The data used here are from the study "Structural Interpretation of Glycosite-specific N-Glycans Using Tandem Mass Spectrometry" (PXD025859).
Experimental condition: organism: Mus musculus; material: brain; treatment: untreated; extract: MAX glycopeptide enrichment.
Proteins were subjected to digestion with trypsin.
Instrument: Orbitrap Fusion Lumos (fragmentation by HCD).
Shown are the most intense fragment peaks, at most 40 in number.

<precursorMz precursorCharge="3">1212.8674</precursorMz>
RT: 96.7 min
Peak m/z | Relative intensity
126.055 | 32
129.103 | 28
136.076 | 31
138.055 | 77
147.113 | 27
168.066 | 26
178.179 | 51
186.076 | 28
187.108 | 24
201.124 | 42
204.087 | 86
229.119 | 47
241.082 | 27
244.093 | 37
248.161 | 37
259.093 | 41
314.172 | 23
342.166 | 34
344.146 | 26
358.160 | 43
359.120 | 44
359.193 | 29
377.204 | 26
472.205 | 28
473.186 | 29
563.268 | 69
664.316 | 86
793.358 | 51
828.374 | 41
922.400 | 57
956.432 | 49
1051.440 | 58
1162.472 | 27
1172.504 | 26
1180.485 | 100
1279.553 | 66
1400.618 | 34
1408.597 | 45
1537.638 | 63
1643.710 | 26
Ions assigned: 129.103 = y1-18, 147.113 = y1, 201.124 = int. DI-28, 229.119 = int. DI, 241.082 = int. EE-18, 244.093 = int. DQ, 248.161 = y2, 259.093 = int. EE, 314.172 = a3, 342.166 = b3, 344.146 = int. DID, 358.160 = int. ELD, 359.120 = int. DQD, 359.193 = y3-18, 377.204 = y3, 472.205 = int. LDQD, 473.186 = int. DLED, 563.268 = y5, 664.316 = y6, 793.358 = y7, 828.374 = b7, 922.400 = y8, 956.432 = b8, 1051.440 = y9, 1162.472 = y10-18, 1172.504 = b10, 1180.485 = y10, 1279.553 = y11, 1400.618 = b12, 1408.597 = y12, 1537.638 = y13, 1643.710 = b14
Putative peptide: (ac)-ADIDNKEQSELDQDLEDVEEVEEEETGEETK
Probability: 98%
PTMs: acetylation on the N-terminus
Formula: C147H230N36O71
Explained intensity: 79%
Cleavages seen: 18 of 30
From protein: Nucleosome assembly protein 1-like 1 (Nap1l1, P28656)
Organism: Mus musculus
Neutral mass: 3635.580 Da